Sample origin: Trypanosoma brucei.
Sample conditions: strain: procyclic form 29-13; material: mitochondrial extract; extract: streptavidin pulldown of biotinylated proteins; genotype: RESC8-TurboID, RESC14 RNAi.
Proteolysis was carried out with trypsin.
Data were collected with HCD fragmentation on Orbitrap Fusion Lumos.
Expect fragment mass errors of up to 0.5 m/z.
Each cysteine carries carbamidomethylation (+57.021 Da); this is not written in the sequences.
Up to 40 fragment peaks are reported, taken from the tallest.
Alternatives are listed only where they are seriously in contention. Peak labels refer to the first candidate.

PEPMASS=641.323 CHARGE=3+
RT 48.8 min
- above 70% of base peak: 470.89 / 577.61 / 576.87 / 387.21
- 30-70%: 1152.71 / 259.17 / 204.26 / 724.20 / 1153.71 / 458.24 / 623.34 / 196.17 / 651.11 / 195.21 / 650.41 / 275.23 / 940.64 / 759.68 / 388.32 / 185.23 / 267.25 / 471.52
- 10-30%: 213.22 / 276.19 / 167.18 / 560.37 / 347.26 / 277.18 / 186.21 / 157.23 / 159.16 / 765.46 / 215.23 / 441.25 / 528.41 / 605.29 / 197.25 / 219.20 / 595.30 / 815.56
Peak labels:
mz,ion
204.26,y2
275.23,y3
388.32,y4
940.64,y9
470.89,y9(2+)
528.41,y10(2+)
1152.71,y11
576.87,y11(2+)
650.41,y12(2+)
724.20,y13(2+)
759.68,y14(2+)
623.34,b5
387.21,b3-18
458.24,b4-18
815.56,b14-18(2+)
595.30,a5
259.17,b2-18 or y5(2+)
605.29,b10(2+) or b5-18
1153.71,y11 isotope
Top candidate: EM(ox)QAFFPDARPVEIAGK
Match confidence: 0.99
PTMs: oxidation on M2 | Formula: C86H132N22O26S | From protein: Prolyl endopeptidase-like (Tb07.26A24.30, Q57XB0)